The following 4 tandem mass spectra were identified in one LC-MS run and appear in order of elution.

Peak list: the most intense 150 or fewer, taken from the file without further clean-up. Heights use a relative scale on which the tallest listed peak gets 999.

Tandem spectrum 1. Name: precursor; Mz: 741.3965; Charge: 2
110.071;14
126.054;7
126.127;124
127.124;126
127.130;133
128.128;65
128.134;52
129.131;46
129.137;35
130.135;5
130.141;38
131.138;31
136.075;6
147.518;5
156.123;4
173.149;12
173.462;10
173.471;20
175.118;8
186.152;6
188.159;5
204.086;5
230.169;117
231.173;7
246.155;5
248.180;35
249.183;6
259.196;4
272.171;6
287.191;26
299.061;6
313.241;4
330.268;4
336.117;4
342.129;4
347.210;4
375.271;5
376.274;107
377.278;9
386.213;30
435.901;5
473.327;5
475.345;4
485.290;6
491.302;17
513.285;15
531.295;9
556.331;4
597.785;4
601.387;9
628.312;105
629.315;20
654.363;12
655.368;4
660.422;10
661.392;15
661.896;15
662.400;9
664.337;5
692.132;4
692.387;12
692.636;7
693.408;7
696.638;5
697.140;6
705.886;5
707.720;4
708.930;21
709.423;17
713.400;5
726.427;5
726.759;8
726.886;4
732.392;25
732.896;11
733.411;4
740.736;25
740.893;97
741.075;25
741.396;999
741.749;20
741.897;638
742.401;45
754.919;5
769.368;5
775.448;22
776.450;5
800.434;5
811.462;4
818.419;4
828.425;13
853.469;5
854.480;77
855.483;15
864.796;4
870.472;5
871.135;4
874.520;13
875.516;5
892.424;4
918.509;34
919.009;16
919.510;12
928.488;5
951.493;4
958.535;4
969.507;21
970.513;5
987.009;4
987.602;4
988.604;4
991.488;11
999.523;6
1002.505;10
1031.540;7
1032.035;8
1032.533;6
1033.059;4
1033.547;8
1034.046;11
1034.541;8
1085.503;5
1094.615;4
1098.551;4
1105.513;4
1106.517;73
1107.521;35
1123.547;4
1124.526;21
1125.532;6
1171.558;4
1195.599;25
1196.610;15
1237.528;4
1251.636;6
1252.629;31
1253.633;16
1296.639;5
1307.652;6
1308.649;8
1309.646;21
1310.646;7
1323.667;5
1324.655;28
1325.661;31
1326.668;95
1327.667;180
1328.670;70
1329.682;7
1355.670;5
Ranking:
  [TMT6plex]-GPEDLSYDK[TMT6plex] - confident, 99%
Modifications: a TMT 6/10/11-plex tag on the N-terminus and a TMT 6/10/11-plex tag on K9
Protein: Secreted protein (CTHT_0071970, G0SFS7)
Precursor neutral mass: 1480.778 Da
Stretches of unproven order: L5-S6
Matched peaks: parent²⁺ = 741.396, parent²⁺ iso1 = 741.897, tag reporter = 127.130, tag reporter = 127.124, tag reporter = 126.127, cleaved tag = 230.169, y1 = 376.274, b4 = 628.312, y5 = 854.480, b8 = 1106.517, tag reporter = 128.128, tag reporter = 128.134, tag reporter = 129.131, parent²⁺ iso2 = 742.401, tag reporter = 130.141, tag reporter = 129.137, b8 iso1 = 1107.521, tag reporter = 131.138, b1 = 287.191, parent-H2O²⁺ = 732.392, y8 = 1195.599, y6 = 969.507, b4 iso1 = 629.315, y2 = 491.302, y8 iso1 = 1196.610, y5 iso1 = 855.483, b3 = 513.285, b6 = 828.425, y3 = 654.363, b7 = 991.488, parent-H2O²⁺ iso1 = 732.896, y1 iso1 = 377.278, cleaved tag iso1 = 231.173, Y immonium = 136.075, a3 = 485.290, tag reporter = 130.135, a6 = 800.434, y6 iso1 = 970.513, y6-H2O = 951.493, a1 = 259.196, y3 iso1 = 655.368, internal-PED = 342.129, y7 = 1098.551

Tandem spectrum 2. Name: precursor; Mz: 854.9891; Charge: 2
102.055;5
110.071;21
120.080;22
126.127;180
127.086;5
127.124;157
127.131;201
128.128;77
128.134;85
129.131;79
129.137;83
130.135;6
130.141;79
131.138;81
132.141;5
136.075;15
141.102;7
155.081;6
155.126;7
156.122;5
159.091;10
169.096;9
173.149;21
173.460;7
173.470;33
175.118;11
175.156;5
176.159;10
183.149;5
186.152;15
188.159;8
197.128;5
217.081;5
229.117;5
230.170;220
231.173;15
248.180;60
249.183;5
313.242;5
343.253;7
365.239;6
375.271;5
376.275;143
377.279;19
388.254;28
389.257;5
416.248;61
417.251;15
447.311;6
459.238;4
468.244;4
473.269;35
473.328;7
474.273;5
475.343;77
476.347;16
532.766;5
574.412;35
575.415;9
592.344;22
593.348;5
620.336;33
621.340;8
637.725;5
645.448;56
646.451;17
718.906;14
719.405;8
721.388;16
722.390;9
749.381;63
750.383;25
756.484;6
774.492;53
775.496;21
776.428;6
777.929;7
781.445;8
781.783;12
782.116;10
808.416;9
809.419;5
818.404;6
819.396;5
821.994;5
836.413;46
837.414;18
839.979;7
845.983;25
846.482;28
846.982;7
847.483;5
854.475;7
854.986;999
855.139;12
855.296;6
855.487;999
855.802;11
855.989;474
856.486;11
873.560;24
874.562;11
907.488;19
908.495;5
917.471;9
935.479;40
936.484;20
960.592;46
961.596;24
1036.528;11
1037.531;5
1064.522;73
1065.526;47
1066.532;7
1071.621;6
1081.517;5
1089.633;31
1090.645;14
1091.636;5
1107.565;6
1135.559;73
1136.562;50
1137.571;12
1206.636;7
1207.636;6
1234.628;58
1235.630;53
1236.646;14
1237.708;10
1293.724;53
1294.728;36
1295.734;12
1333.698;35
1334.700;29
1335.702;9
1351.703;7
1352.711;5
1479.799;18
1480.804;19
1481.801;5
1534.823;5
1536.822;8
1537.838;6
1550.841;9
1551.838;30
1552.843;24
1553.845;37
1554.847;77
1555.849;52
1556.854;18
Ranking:
  [TMT6plex]-WGFESVEAVVK[TMT6plex] - confident, 99%
Modifications: a TMT 6/10/11-plex tag on the N-terminus and a TMT 6/10/11-plex tag on K11
Protein: Putative FAD binding protein (CTHT_0003860, G0RZR1)
Precursor neutral mass: 1707.964 Da
Stretches of unproven order: none
Matched peaks: parent²⁺ iso1 = 855.487, parent²⁺ = 854.986, parent²⁺ iso2 = 855.989, cleaved tag = 230.170, tag reporter = 127.131, tag reporter = 126.127, tag reporter = 127.124, y1 = 376.275, tag reporter = 128.134, tag reporter = 129.137, tag reporter = 131.138, tag reporter = 129.131, tag reporter = 130.141, y2 = 475.343, tag reporter = 128.128, b7 = 1064.522, b8 = 1135.559, b4 = 749.381, b1 = 416.248, b9 = 1234.628, y4 = 645.448, y5 = 774.492, b9 iso1 = 1235.630, y10 = 1293.724, b8 iso1 = 1136.562, b7 iso1 = 1065.526, y7 = 960.592, b5 = 836.413, b6 = 935.479, y10 iso1 = 1294.728, b2 = 473.269, b10 = 1333.698, y3 = 574.412, b3 = 620.336, y8 = 1089.633, b10 iso1 = 1334.700, a1 = 388.254, parent-H2O²⁺ iso1 = 846.482, parent-H2O²⁺ = 845.983, b4 iso1 = 750.383, y6 = 873.560, y7 iso1 = 961.596, a3 = 592.344, F immonium = 120.080, y5 iso1 = 775.496, b6 iso1 = 936.484, a6 = 907.488, y1 iso1 = 377.279, b5 iso1 = 837.414, y4 iso1 = 646.451, a4 = 721.388, y2 iso1 = 476.347, b1 iso1 = 417.251, cleaved tag iso1 = 231.173, y8 iso1 = 1090.645, b8 iso2 = 1137.571, y10 iso2 = 1295.734, y6 iso1 = 874.562, a7 = 1036.528, parent²⁺ iso3 = 856.486, W immonium = 159.091, a4 iso1 = 722.390, y3 iso1 = 575.415, a5 = 808.416, b10 iso2 = 1335.702, b6-H2O = 917.471, b3 iso1 = 621.340, parent-H2O²⁺ iso2 = 846.982, b7 iso2 = 1066.532, a9 = 1206.636, b5-H2O = 818.404, a8 = 1107.565, tag reporter = 130.135, y5-H2O = 756.484, y8-H2O = 1071.621, a9 iso1 = 1207.636, parent-H2O²⁺ iso3 = 847.483, a6 iso1 = 908.495, internal-ES = 217.081, b2 iso1 = 474.273, a7 iso1 = 1037.531, tag reporter iso1 = 132.141, a5 iso1 = 809.419, a3 iso1 = 593.348, a1 iso1 = 389.257, E immonium = 102.055, internal-VE = 229.117

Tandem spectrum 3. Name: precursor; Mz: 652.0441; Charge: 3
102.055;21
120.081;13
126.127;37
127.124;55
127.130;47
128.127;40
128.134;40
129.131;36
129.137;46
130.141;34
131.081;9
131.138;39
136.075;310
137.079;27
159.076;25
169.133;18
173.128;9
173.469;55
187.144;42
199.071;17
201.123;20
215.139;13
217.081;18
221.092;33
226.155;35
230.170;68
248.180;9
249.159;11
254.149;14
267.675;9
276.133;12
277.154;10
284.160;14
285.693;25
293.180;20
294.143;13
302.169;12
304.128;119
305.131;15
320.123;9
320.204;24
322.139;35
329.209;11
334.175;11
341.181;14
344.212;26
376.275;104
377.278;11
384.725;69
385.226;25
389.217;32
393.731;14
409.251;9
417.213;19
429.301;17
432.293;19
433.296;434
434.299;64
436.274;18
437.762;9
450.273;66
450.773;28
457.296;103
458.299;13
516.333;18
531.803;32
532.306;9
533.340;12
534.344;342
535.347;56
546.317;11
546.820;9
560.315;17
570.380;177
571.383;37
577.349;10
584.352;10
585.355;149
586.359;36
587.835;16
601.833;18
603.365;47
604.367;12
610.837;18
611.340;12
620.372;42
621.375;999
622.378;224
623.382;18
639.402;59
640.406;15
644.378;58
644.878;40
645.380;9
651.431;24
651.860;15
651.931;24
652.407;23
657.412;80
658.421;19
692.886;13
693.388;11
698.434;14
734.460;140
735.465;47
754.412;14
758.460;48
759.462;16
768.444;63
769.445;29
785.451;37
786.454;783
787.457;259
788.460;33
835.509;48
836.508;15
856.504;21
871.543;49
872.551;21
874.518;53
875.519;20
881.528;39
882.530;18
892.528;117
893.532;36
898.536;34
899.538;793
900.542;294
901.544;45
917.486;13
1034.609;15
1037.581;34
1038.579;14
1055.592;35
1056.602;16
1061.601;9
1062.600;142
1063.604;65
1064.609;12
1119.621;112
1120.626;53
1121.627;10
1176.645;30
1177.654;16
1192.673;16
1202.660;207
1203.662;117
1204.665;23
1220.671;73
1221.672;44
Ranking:
  [TMT6plex]-NIISEIYGTISTGK[TMT6plex] - confident, 99%
Modifications: a TMT 6/10/11-plex tag on the N-terminus and a TMT 6/10/11-plex tag on K14
Protein: Serine/threonine-protein kinase RIO1 (CTHT_0021480, G0S3J5)
Precursor neutral mass: 1953.110 Da
Stretches of unproven order: none
Matched peaks: y4 = 621.375, b6 = 899.538, b5 = 786.454, y2 = 433.296, y3 = 534.344, Y immonium = 136.075, b6 iso1 = 900.542, b5 iso1 = 787.457, y4 iso1 = 622.378, b9-H2O = 1202.660, b3 = 570.380, b7 = 1062.600, y5 = 734.460, internal-YGT-H2O = 304.128, b9-H2O iso1 = 1203.662, y7 = 892.528, b8 = 1119.621, y1 = 376.275, b2 = 457.296, b4 = 657.412, b9 = 1220.671, cleaved tag = 230.170, b7 iso1 = 1063.604, y2 iso1 = 434.299, b5-H2O = 768.444, b4-H2O = 639.402, y3 iso1 = 535.347, tag reporter = 127.124, y7-H2O = 874.518, b8 iso1 = 1120.626, a6 = 871.543, y6 = 835.509, a5 = 758.460, tag reporter = 127.130, y5 iso1 = 735.465, y4-H2O = 603.365, tag reporter = 129.137, b6 iso2 = 901.544, b9 iso1 = 1221.672, internal-TI-CO = 187.144, tag reporter = 128.127, tag reporter = 128.134, tag reporter = 131.138, b6-H2O = 881.528, b3 iso1 = 571.383, tag reporter = 126.127, y7 iso1 = 893.532, tag reporter = 129.131, internal-YGT = 322.139, y8 = 1055.592, y8-H2O = 1037.581, tag reporter = 130.141, internal-YG = 221.092, b5 iso2 = 788.460, b5-H2O iso1 = 769.445, Y immonium iso1 = 137.079, b1 = 344.212, internal-GT = 159.076, b9-H2O iso2 = 1204.665, E immonium = 102.055, a6 iso1 = 872.551, y7-H2O iso1 = 875.519, internal-IS = 201.123, b4 iso1 = 658.421, b6-H2O iso1 = 882.530, y4 iso2 = 623.382, internal-SE = 217.081, y3-H2O = 516.333, a2 = 429.301, internal-SE-H2O = 199.071, y8 iso1 = 1056.602, a9 = 1192.673, a5 iso1 = 759.462, a7 = 1034.609, internal-YGT-H2O iso1 = 305.131, y6 iso1 = 836.508, b4-H2O iso1 = 640.406, y8-H2O iso1 = 1038.579, internal-TIS-H2O = 284.160, internal-TI = 215.139, b2 iso1 = 458.299, y4-H2O iso1 = 604.367, b7 iso2 = 1064.609, internal-TIS = 302.169, y1 iso1 = 377.278, internal-IYG = 334.175, internal-IY-CO = 249.159, internal-IY = 277.154, b8 iso2 = 1121.627, y3²⁺ = 267.675, internal-GT-CO = 131.081, y7-H2O²⁺ = 437.762, internal-IS-CO = 173.128, y6-H2O²⁺ = 409.251

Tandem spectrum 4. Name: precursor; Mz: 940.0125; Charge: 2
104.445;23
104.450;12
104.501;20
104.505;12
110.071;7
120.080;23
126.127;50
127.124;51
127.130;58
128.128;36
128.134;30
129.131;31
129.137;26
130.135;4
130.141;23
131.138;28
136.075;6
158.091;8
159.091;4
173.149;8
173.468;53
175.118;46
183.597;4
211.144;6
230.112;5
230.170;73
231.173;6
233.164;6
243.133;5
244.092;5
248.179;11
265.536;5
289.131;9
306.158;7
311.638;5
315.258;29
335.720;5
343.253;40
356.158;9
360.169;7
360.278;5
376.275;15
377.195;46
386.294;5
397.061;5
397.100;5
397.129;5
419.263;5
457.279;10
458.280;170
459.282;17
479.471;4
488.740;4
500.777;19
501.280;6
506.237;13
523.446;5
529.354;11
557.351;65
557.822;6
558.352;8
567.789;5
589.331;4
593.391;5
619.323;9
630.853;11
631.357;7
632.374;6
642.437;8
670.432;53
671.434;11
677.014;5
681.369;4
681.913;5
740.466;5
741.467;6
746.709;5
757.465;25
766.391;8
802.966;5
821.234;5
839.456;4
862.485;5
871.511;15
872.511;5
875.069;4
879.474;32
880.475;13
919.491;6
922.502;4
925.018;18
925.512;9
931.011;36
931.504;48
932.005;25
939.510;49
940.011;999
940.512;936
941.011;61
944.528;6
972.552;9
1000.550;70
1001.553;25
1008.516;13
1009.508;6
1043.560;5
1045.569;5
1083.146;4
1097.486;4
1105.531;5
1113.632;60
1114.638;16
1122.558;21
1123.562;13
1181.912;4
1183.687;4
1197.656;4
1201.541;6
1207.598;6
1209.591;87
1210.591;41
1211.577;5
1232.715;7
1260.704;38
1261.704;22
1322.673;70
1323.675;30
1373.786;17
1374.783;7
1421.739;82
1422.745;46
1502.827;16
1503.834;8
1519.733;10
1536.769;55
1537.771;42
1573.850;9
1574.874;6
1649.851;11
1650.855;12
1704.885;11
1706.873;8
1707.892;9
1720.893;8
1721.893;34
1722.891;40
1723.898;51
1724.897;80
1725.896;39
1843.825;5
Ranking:
  [TMT6plex]-LDVISNELFIEAMR - confident, 99%
Modifications: a TMT 6/10/11-plex tag on the N-terminus
Protein: Fructose-1,6-bisphosphatase (CTHT_0042460, G0SAJ0)
Precursor neutral mass: 1878.010 Da
Stretches of unproven order: none
Matched peaks: parent²⁺ = 940.011, parent²⁺ iso1 = 940.512, b2 = 458.280, y10 = 1209.591, y12 = 1421.739, cleaved tag = 230.170, b7 = 1000.550, y11 = 1322.673, b3 = 557.351, parent²⁺ iso2 = 941.011, b8 = 1113.632, tag reporter = 127.130, y13 = 1536.769, b4 = 670.432, tag reporter = 127.124, tag reporter = 126.127, parent-NH3²⁺ = 931.504, y1 = 175.118, y12 iso1 = 1422.745, y3 = 377.195, y13 iso1 = 1537.771, y10 iso1 = 1210.591, b1 = 343.253, b9 = 1260.704, tag reporter = 128.128, parent-H2O²⁺ = 931.011, y7 = 879.474, tag reporter = 129.131, tag reporter = 128.134, y11 iso1 = 1323.675, a1 = 315.258, tag reporter = 131.138, tag reporter = 129.137, b7 iso1 = 1001.553, b5 = 757.465, parent-NH3²⁺ iso1 = 932.005, tag reporter = 130.141, F immonium = 120.080, b9 iso1 = 1261.704, y9 = 1122.558, b10 = 1373.786, b2 iso1 = 459.282, b11 = 1502.827, b8 iso1 = 1114.638, b6 = 871.511, y8 = 1008.516, y9 iso1 = 1123.562, y4 = 506.237, y7 iso1 = 880.475, a3 = 529.354, b4 iso1 = 671.434, y13-NH3 = 1519.733, y2-NH3 = 289.131, a7 = 972.552, b12 = 1573.850, y5 = 619.323, y6 = 766.391, a4 = 642.437, b3 iso1 = 558.352, b11 iso1 = 1503.834, y1-NH3 = 158.091, b10 iso1 = 1374.783, y3-NH3 = 360.169, y2 = 306.158, cleaved tag iso1 = 231.173, y9-NH3 = 1105.531, b6 iso1 = 872.511, internal-EL = 243.133, internal-NE = 244.092, tag reporter = 130.135

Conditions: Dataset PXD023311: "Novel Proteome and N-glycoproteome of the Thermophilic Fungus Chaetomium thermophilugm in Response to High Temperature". Species: Thermochaetoides thermophila. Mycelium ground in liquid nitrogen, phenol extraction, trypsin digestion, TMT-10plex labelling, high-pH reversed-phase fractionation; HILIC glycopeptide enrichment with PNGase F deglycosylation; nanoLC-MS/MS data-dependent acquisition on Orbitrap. The proteins were cleaved with trypsin. Instrument: Q Exactive Plus (fragmentation by HCD).